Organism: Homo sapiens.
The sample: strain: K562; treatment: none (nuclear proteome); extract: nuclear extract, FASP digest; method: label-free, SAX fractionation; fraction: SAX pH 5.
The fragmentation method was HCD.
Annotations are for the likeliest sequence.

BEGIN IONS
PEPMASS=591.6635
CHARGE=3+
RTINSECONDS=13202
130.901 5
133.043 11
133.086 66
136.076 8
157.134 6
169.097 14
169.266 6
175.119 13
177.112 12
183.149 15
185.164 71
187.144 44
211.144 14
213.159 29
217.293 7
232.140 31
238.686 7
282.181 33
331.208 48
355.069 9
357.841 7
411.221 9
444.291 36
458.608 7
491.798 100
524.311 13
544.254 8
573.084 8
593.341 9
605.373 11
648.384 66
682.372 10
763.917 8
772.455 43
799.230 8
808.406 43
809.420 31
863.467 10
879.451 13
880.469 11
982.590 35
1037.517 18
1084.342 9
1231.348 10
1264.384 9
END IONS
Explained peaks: 185.164 -> a2+, 648.384 -> y6+, 331.208 -> y3+, 808.406 -> y7+, 444.291 -> y4+, 282.181 -> int(IPA), 232.140 -> y2+, 213.159 -> b2+, 1037.517 -> y10+, 175.119 -> y1+, 879.451 -> y8+, 524.311 -> int(PALLE), 133.043 -> Imm-C(cam)
ID: VIPALLESAAC[Carbamidomethyl]GFLVGR (99%)
Error: +1.8 ppm; Matched intensity: 43%; Source protein: ATP-dependent RNA helicase DDX51 (DDX51, Q8N8A6); Location: 228-244; Protein's organism: Homo sapiens